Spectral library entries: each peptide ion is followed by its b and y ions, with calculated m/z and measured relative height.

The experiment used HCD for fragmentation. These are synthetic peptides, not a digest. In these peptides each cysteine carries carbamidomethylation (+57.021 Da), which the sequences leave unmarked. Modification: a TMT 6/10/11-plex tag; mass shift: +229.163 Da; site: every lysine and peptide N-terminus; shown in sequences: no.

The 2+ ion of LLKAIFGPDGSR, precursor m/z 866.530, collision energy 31
175.119	120	y1
319.172	999	y3
343.254	140	b1
456.338	90	b2
531.252	40	y5
572.897	20	b6^2+
588.274	110	y6
601.407	30	b7^2+
638.864	20	y10^2+
695.406	70	y11^2+
707.447	80	b9^2+
735.342	100	y7
735.958	10	b10^2+
779.474	50	b11^2+
813.596	130	b3
848.426	50	y8
884.633	120	b4
919.463	130	y9
997.717	150	b5
1144.786	130	b6
1201.807	60	b7
1276.721	70	y10
1389.805	90	y11
1413.887	480	b9
1557.940	50	b11

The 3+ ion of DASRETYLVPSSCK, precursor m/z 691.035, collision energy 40
268.657	10	y2^2+
312.173	10	y3^2+
330.187	70	b4^2+
345.197	110	b1
376.276	210	y1
394.709	40	b5^2+
404.215	110	y5^2+
416.234	50	b2
445.232	110	b6^2+
453.749	10	y6^2+
503.266	50	b3
526.764	360	b7^2+
536.306	160	y2
583.306	480	b8^2+
623.338	290	y3
632.840	170	b9^2+
642.347	70	y9^2+
659.367	40	b4
681.367	30	b10^2+
710.370	400	y4
724.883	20	b11^2+
788.410	20	b5
807.423	999	y5
863.953	90	y13^2+
889.458	30	b6
906.492	110	y6
1019.576	20	y7
1052.521	140	b7
1165.605	210	b8
1182.639	10	y8
1264.673	120	b9

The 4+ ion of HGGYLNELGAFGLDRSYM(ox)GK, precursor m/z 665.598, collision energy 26
322.671	50	b4^2+
376.276	50	y1
379.213	50	b5^2+
433.297	30	y2
436.235	230	b6^2+
473.582	40	y10^3+
493.768	30	y6^2+
500.756	999	b7^2+
551.282	60	y7^2+
557.298	220	b8^2+
585.809	320	b9^2+
607.824	90	y8^2+
621.327	190	b10^2+
636.334	470	y9^2+
644.335	140	b4
694.862	40	b11^2+
709.869	450	y10^2+
743.396	30	y4
745.387	180	y11^2+
757.419	120	b5
773.898	959	y12^2+
830.440	190	y13^2+
871.462	50	b6
894.961	40	y14^2+
951.983	50	y15^2+
1000.505	70	b7

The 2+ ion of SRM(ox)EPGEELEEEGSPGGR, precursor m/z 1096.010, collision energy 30
175.119	210	y1
232.140	53	y2
289.162	53	y3
317.202	53	b1
386.215	394	y4
473.247	53	y5
473.303	237	b2
530.268	762	y6
620.339	79	b3
659.311	447	y7
749.381	394	b4
788.353	394	y8
917.396	53	y9
1008.955	79	b17^2+
1030.480	315	y10
1032.498	289	b7
1159.523	289	y11
1161.541	131	b8
1288.565	53	y12
1345.587	53	y13
1403.667	105	b10
1442.639	999	y14
1532.710	105	b11
1571.682	131	y15
1661.753	131	b12

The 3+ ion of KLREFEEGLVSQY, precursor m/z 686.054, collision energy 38
182.081	160	y1
310.140	30	y2
397.172	20	y3
428.810	40	b3^2+
493.332	30	b4^2+
566.866	20	b5^2+
587.428	30	b1
631.387	90	b6^2+
695.908	170	b7^2+
724.419	999	b8^2+
780.961	679	b9^2+
830.495	140	b10^2+
874.011	50	b11^2+
938.041	10	b12^2+
1447.831	20	b8

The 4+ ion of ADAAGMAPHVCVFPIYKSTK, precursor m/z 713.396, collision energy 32
301.207	50	b1
376.276	140	y1
416.234	120	b2
461.310	60	y4^2+
477.323	40	y2
487.271	30	b3
526.263	999	b9^2+
542.842	90	y5^2+
558.308	50	b4
564.355	100	y3
575.797	320	b10^2+
615.330	230	b5
646.374	110	y12^3+
647.910	889	y7^2+
655.813	360	b11^2+
678.725	569	y13^3+
702.404	120	y14^3+
705.347	250	b12^2+
721.445	619	y8^2+
746.370	300	b6
763.076	20	b17^3+
765.092	20	y16^3+
770.979	220	y9^2+
778.881	140	b13^2+
812.450	50	y18^3+
817.408	609	b7
850.994	639	y10^2+
900.528	390	y11^2+
969.058	100	y12^2+
1017.584	70	y13^2+
1051.519	20	b9
1084.677	20	y5
1294.813	40	y7

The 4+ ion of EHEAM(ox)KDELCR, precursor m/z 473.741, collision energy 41
175.119	300	y1
248.639	500	b2^2+
313.161	470	b3^2+
335.150	130	y2
348.679	170	b4^2+
359.213	999	b1
400.886	10	b6^3+
439.229	30	b7^3+
448.234	220	y3
496.272	879	b2
525.284	210	y6^2+
577.276	310	y4
598.802	20	y7^2+
625.314	140	b3
634.320	10	y8^2+
658.339	60	b7^2+
692.303	200	y5
696.351	50	b4
779.403	20	b9^2+

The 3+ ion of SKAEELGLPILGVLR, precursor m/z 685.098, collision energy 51
175.119	719	y1
288.203	110	y2
317.202	140	b1
337.734	80	b2^2+
373.252	90	b3^2+
384.261	10	y7^2+
387.271	40	y3
437.774	509	b4^2+
444.293	180	y4
502.295	769	b5^2+
557.377	260	y5
558.837	280	b6^2+
587.348	999	b7^2+
590.377	40	y11^2+
643.890	150	b8^2+
670.461	110	y6
674.460	80	b2
690.417	40	y13^2+
692.416	50	b9^2+
745.497	50	b3
767.514	280	y7
874.540	110	b4
880.598	20	y8
937.619	80	y9
1003.582	150	b5
1050.703	50	y10
1116.667	40	b6
1173.688	90	b7
1179.746	20	y11
1286.772	20	b8
1379.826	20	y13

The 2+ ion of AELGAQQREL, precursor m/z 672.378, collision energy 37
261.145	40	y2
301.207	589	b1
417.246	130	y3
430.250	999	b2
542.309	639	b8^2+
543.334	500	b3
545.304	110	y4
600.355	719	b4
606.830	310	b9^2+
671.393	879	b5
744.400	80	y6
799.451	500	b6
801.421	410	y7
914.505	370	y8
927.510	150	b7
1043.548	250	y9

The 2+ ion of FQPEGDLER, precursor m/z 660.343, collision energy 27
175.119	549	y1
304.162	20	y2
377.239	330	b1
417.246	999	y3
505.297	440	b2
532.273	10	y4
589.294	200	y5
731.393	130	b4
788.414	20	b5
815.389	200	y7
903.441	390	b6
943.448	70	y8
1016.525	40	b7
1145.568	120	b8